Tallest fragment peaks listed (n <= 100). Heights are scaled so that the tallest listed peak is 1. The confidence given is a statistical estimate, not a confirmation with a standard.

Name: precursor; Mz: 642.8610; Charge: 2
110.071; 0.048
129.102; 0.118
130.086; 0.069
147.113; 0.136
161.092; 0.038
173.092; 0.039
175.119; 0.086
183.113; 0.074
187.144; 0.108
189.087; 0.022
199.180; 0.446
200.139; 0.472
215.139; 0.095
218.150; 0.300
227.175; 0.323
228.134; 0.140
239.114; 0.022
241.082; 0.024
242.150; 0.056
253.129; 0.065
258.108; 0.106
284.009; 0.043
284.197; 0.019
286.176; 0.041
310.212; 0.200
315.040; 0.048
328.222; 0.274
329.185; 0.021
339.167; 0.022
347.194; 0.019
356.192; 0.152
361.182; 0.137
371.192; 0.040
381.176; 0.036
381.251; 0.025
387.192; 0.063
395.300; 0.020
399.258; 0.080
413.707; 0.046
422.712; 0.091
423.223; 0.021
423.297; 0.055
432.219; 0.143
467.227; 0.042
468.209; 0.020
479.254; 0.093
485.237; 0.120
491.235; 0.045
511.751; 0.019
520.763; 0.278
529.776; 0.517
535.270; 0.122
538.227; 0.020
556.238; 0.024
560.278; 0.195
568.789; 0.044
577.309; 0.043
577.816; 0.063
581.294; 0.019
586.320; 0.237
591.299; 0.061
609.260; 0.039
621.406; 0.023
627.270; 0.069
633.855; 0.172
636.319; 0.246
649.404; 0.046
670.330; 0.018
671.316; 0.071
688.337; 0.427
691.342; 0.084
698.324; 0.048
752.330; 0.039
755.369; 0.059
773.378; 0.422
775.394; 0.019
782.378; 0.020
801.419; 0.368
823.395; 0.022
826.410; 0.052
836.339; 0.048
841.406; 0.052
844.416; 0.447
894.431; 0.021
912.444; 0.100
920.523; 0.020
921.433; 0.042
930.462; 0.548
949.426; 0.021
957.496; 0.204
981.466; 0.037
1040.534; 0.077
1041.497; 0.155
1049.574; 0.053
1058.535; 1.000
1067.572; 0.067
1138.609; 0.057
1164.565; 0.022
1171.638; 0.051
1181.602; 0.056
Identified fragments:
147.113 y1
218.150 y2
347.194 y3
535.270 y5
636.319 y6
773.378 y7
387.192 y7++
844.416 y8
422.712 y8++
957.496 y9
479.254 y9++
529.776 y10++
1171.638 y11
586.320 y11++
227.175 b2
328.222 b3
649.404 b6
1067.572 b10
1138.609 b11
129.102 y1-H2O
130.086 y1-NH3
200.139 y2-H2O
329.185 y3-H2O
755.369 y7-H2O
826.410 y8-H2O
413.707 y8-H2O++
1040.534 y10-H2O
577.309 y11-H2O++
310.212 b3-H2O
423.297 b4-H2O
920.523 b9-H2O
199.180 a2
621.406 a6
633.855 precursor-H2O++
161.092 TS-CO internal
187.144 LT-CO internal
189.087 TS internal
215.139 LT internal
239.114 HT internal
286.176 TLA internal
399.258 LTLA internal
110.071 immonium H
Candidate sequences:
#1 ILTLAHTSTEAK (99%)
Mods: none; Error: -0.8 ppm; Share of listed intensity explained: 52%; Organism: Homo sapiens; Measured neutral mass: 1283.707 Da; Residues the ladder does not order: S8-T9

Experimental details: Sample origin: Homo sapiens. Acquired with HCD fragmentation.